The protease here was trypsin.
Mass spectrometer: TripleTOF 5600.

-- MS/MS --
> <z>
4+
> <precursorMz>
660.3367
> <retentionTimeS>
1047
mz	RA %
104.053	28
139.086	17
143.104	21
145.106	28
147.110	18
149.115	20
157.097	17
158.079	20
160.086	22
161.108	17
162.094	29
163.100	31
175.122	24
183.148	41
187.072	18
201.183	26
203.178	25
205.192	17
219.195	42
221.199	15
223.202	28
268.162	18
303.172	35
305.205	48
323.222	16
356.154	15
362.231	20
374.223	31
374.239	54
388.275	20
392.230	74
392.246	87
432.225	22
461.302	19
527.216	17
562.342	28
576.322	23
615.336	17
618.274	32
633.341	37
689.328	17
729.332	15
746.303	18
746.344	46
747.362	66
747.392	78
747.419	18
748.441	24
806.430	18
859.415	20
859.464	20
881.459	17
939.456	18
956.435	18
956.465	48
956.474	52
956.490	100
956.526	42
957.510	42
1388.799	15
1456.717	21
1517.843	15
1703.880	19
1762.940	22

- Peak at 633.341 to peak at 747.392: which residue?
  The separation is 114.051, consistent with asparagine (N) at residue mass 114.043.

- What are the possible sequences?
  (+304.21)-SPSGNMGGEEK(+304.21)PIGAGEEQR
Estimated confidence: 99%

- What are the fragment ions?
  - Imm-M, 104.053
- y1+, 175.122
- y2+, 303.172
- internal PSGN, 356.154
- b1+, 392.246
- y3+, 432.225
- a2+, 461.302
- b3+, 576.322
- b4-H2O+, 615.336
- y5+, 618.274
- b4+, 633.341
- y6+, 689.328
- y7+, 746.344
- b5+, 747.392
- y8+, 859.415
- b12-H2O++, 881.459
- y9-NH3+, 939.456
- y9+, 956.474
- y10+, 1388.799
- y11+, 1517.843
- y13+, 1703.880

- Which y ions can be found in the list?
  y1, y2, y3, y5, y6, y7, y8, y9, y10, y11 and y13.

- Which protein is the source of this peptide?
  threonine--tRNA ligase (TARS1, A0ABI7Z6J8), residues 8 to 27.

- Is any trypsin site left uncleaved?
  No site was missed.